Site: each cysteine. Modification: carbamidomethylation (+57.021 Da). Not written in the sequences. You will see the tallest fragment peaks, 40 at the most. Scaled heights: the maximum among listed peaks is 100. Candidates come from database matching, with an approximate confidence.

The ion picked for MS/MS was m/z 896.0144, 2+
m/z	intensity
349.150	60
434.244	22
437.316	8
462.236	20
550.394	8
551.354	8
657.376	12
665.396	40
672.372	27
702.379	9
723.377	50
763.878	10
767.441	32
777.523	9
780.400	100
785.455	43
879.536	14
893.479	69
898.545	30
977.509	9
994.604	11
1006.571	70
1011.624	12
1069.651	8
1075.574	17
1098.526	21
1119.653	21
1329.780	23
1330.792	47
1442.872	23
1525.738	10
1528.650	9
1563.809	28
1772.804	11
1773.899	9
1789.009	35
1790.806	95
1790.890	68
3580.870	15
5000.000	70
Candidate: SFNLPLLLLGGGGYTIR, probability 90%
PTMs: none; Theoretical neutral mass: 1790.0091 Da; Precursor error: +2.9 ppm; Intensity explained: 54%; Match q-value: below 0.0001; Neutral mass: 1790.014 Da
Fragment ions: 723.377 (y7), 780.400 (y8), 893.479 (y9), 1006.571 (y10), 1119.653 (y11), 1329.780 (y13), 665.396 (y13 2+), 1442.872 (y14), 349.150 (b3), 462.236 (b4), 672.372 (b6), 785.455 (b7), 898.545 (b8), 1011.624 (b9), 767.441 (b7-H2O), 994.604 (b9-NH3), 550.394 (PLLLL internal)

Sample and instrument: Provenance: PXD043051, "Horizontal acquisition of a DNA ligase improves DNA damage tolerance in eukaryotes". Material from Adineta vaga was analysed. The sample: material: whole animal soluble protein extract. The protease here was trypsin. Mass spectrometer: timsTOF Pro.